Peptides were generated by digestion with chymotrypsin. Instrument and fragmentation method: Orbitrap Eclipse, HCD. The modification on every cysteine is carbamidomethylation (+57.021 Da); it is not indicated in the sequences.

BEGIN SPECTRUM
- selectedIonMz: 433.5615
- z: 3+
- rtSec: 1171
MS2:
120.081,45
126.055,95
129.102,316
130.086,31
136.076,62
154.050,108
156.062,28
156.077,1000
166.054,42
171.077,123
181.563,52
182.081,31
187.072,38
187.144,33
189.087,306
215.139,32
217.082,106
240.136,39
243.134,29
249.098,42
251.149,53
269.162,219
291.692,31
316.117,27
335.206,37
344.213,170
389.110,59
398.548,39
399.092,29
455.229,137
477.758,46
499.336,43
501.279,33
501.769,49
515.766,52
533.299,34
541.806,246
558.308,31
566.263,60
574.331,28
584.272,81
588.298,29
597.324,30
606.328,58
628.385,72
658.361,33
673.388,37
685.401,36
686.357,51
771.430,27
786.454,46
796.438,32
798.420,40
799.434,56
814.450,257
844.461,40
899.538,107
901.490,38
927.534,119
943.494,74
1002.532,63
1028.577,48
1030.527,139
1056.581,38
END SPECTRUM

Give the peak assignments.
156.077: y1 +H
269.162: y2 +L
455.229: y4 +GE
584.272: y5 +E
477.758: y8²⁺ +RTL
541.806: y9²⁺ +K
606.328: y10²⁺ +E
217.082: b2 +SE
501.279: b4 +KR
251.149: b4²⁺
844.461: b7 +TLE
901.490: b8 +G
1030.527: b9 +E
515.766: b9²⁺
566.263: y5-H2O
533.299: y9-NH3²⁺
597.324: y10-H2O²⁺
189.087: a2
1002.532: a9
187.072: internal-EG
187.144: internal-TL-CO
215.139: internal-TL
243.134: internal-LE
316.117: internal-EGE
499.336: internal-KRTL

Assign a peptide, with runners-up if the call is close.
SEKRTLEGELH
Match confidence: very strong
Next best: nothing close

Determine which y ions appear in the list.
y1, y2, y4, y5, y8, y9 and y10.

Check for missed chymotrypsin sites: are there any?
2 missed: after L6 and L10.

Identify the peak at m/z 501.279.
The ion observed at m/z 501.279 is b4. It represents the first 4 residues (SEKR), charge 1+.